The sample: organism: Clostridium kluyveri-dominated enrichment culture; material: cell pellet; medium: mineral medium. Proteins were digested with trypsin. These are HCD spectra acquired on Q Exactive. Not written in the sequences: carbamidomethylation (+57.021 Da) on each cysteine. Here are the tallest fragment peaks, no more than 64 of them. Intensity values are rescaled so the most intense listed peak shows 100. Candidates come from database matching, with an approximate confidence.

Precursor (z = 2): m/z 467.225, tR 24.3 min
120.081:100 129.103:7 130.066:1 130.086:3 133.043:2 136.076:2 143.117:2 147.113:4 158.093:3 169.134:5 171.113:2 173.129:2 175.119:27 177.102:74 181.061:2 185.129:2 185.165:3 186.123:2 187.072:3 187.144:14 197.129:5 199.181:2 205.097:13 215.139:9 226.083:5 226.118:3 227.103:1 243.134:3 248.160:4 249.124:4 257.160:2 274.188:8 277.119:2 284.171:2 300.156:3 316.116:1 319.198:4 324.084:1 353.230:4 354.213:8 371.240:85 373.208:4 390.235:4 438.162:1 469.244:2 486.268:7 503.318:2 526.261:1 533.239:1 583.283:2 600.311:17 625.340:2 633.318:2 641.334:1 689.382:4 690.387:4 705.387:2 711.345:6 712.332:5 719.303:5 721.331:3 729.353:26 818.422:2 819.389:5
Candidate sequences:
  GFENDPVR (almost certain, 99%)
Mods: none
Formula: C40H60N12O14
Bonds covered: 6 of 7
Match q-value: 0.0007
Observed mass: 932.435 Da
Peaks accounted for:
175.12,y1
274.19,y2
371.24,y3
486.27,y4
600.31,y5
729.35,y6
205.10,b2
158.09,y1-NH3
257.16,y2-NH3
353.23,y3-H2O
354.21,y3-NH3
469.24,y4-NH3
583.28,y5-NH3
711.35,y6-H2O
712.33,y6-NH3
177.10,a2
169.13,internal-PV-CO
197.13,internal-PV
249.12,internal-FE-CO
277.12,internal-FE
120.08,imm F